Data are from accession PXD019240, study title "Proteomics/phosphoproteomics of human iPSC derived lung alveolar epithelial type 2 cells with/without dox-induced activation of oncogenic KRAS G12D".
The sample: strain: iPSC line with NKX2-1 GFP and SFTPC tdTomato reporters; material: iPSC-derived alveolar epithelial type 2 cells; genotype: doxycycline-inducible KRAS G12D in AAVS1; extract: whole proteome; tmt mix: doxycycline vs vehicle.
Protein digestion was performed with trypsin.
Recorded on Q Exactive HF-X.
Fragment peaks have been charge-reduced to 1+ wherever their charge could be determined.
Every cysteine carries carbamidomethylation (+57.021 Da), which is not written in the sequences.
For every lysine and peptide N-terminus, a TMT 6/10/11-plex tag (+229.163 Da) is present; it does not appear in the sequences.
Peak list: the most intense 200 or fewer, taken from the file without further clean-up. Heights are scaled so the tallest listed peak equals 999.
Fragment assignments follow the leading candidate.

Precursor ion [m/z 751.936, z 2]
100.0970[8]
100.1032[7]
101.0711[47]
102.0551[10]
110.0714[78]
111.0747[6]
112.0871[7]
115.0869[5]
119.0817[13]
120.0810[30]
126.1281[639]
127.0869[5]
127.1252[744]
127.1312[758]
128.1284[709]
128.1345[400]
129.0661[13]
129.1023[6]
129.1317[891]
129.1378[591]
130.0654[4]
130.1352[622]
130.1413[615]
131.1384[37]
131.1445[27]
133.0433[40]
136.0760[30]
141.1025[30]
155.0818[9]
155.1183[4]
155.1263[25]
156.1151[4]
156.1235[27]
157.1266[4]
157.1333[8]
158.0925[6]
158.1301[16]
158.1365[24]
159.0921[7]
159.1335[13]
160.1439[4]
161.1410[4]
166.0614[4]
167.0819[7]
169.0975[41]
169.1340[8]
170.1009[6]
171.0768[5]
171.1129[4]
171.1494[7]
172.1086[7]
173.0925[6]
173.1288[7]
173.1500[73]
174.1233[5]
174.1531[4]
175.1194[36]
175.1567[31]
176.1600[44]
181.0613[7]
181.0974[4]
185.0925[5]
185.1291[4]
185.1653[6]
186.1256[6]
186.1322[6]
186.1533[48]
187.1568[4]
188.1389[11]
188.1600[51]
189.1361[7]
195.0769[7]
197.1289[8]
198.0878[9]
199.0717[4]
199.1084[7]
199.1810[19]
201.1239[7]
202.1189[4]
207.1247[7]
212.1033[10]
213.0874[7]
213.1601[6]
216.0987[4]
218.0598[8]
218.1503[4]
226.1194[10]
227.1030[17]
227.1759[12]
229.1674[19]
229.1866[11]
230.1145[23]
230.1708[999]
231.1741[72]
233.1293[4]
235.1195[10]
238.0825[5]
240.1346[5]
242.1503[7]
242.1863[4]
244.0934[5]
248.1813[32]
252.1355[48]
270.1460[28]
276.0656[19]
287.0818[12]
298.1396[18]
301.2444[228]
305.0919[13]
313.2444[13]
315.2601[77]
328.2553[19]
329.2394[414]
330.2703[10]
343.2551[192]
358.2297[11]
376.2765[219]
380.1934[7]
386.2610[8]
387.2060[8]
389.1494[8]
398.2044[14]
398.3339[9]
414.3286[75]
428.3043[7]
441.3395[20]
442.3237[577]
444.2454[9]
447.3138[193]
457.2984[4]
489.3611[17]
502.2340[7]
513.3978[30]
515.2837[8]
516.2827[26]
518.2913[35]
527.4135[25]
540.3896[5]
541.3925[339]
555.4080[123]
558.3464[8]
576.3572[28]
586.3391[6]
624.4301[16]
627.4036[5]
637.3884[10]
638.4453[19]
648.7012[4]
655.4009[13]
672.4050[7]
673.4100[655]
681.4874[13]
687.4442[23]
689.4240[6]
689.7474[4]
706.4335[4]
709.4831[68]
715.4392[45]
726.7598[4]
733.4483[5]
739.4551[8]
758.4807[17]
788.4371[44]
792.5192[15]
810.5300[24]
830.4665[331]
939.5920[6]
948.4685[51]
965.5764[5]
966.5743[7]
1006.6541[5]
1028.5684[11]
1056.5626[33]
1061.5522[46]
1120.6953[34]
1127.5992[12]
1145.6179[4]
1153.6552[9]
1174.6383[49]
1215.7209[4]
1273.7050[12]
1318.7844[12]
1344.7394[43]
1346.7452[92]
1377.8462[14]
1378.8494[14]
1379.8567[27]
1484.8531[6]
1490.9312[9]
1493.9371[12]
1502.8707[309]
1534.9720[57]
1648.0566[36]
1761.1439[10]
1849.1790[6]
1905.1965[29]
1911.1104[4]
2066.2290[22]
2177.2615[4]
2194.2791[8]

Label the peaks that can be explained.
102.0551  imm. E
126.1281  tag reporter
127.1252  tag reporter
127.1312  tag reporter
128.1284  tag reporter
128.1345  tag reporter
129.1317  tag reporter
129.1378  tag reporter
130.1352  tag reporter
130.1413  tag reporter
131.1384  tag reporter
131.1445  tag reporter
133.0433  imm. C(cam)
185.0925  internal-DP-CO
199.1084  internal-PE-CO
199.1810  internal-LL-CO
213.0874  internal-DP
227.1030  internal-PE
227.1759  internal-LL
230.1708  whole tag
231.1741  whole tag M+1
276.0656  internal-CD
298.1396  internal-PEA
301.2444  a(1)
329.2394  b(1)
376.2765  y(1)
387.2060  internal-LLC
389.1494  internal-LCD
414.3286  a(2)
442.3237  b(2)
447.3138  y(2)
502.2340  internal-LLCD
527.4135  a(3)
555.4080  b(3)
558.3464  y(3)-H2O
576.3572  y(3)
655.4009  y(4)-H2O
673.4100  y(4)
687.4442  a(4)
715.4392  b(4)
788.4371  y(5)
830.4665  b(5)
948.4685  y(6)
1028.5684  a(7)
1056.5626  b(7)
1061.5522  y(7)
1127.5992  b(8)
1174.6383  y(8)
1502.8707  precursor

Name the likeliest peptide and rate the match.
VLLCDPEAK
ID confidence: 99%

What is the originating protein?
Protein RRP5 homolog (PDCD11, Q14690), residues 507 to 515.

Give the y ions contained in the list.
y1, y2, y3, y4, y5, y6, y7 and y8.

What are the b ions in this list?
b1, b2, b3, b4, b5, b7 and b8.

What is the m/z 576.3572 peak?
mz=576.3572; ion=y(3); description=the last 3 residues (EAK), charge 1+